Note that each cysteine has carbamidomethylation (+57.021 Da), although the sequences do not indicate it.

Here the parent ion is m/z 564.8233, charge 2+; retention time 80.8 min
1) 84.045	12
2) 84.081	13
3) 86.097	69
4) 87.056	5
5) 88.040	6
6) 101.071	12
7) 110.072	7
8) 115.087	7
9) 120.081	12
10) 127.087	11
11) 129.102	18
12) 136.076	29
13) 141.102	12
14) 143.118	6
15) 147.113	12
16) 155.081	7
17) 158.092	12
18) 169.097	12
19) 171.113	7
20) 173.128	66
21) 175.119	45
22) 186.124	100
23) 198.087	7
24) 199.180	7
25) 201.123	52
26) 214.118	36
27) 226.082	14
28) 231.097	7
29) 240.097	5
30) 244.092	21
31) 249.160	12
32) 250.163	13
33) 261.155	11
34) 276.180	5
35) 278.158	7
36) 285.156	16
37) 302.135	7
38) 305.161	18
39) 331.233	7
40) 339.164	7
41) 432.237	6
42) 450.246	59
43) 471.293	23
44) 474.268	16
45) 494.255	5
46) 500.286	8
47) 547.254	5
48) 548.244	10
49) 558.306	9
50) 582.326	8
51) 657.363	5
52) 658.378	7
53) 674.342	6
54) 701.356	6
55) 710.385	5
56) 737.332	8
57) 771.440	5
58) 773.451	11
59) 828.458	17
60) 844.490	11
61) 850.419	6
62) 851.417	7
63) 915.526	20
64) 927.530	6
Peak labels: 147.113 = y1 +K, 331.233 = y3 +AL, 773.451 = y8, 844.490 = y9 +A, 915.526 = y10 +A, 214.118 = b2 +NV, 285.156 = b3 +A, 129.102 = y1-H2O, 339.164 = b4-NH3, 87.056 = a1, 186.124 = a2, 84.081 = imm(K-NH3), 86.097 = imm(L/I)
Proposed sequence: NVAAGSNAIALK
How sure: 0.90
Alternative assignments: none close
Theoretical neutral mass: 1127.6299 Da; Error: +1.9 ppm; Precursor neutral mass: 1127.632 Da; Order not fixed by the main ion series: N1-V2, G5-I9, A10-L11

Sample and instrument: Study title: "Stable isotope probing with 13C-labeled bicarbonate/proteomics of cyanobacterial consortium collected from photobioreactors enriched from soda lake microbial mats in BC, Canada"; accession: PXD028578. Conditions of this sample: organism: cyanobacterial consortium (Candidatus Phormidium alkaliphilum with heterotrophic bacteria); material: cell pellet; treatment: 13C-bicarbonate (2% 13C); setting: stirred photobioreactor, 16:8 h light:dark. The sample was digested using trypsin. Peptides were fragmented with HCD and the spectra were recorded on Q Exactive.